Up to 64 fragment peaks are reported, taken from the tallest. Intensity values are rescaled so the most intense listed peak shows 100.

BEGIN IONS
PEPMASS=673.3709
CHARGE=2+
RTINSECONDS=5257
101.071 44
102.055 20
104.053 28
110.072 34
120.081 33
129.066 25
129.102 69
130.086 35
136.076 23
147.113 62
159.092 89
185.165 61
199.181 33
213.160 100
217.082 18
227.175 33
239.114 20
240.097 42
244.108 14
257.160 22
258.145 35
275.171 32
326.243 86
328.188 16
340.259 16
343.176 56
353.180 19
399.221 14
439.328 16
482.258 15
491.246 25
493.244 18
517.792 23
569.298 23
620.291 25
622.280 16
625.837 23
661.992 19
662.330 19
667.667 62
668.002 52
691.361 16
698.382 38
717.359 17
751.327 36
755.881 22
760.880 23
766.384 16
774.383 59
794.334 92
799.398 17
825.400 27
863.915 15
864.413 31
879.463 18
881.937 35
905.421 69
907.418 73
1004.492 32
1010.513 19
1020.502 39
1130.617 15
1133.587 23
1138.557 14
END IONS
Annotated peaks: 147.113 y1, 275.171 y2, 493.244 y4, 622.280 y5, 794.334 y7, 907.418 y8, 1020.502 y9, 1133.587 y10, 213.160 b2, 326.243 b3, 439.328 b4, 129.102 y1-H2O, 130.086 y1-NH3, 257.160 y2-H2O, 258.145 y2-NH3, 185.165 a2, 340.259 int(LLL), 399.221 int(LLGD), 101.071 Q immonium, 102.055 E immonium, 104.053 M immonium
Peptide call: VLLLLGDESMQK
Assignment confidence: very high, 99%
Modified residues: none; Formula: C59H104N14O19S; Theoretical neutral mass: 1344.7323 Da; Explained intensity: 42%; Backbone bonds with an ion: 8 of 11; Specificity: one end was not made by the enzyme; Order not fixed by the main ion series: V1-L2, G6-D7, S9-M10

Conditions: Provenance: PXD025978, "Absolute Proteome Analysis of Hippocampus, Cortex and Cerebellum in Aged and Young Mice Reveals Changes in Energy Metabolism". This one is from Mus musculus. Conditions of this sample: strain: C57BL/10J; extract: SDS lysate, MED FASP LysC and trypsin digest. Digestion enzyme: trypsin. Spectra were acquired by HCD fragmentation; the instrument was Q Exactive HF.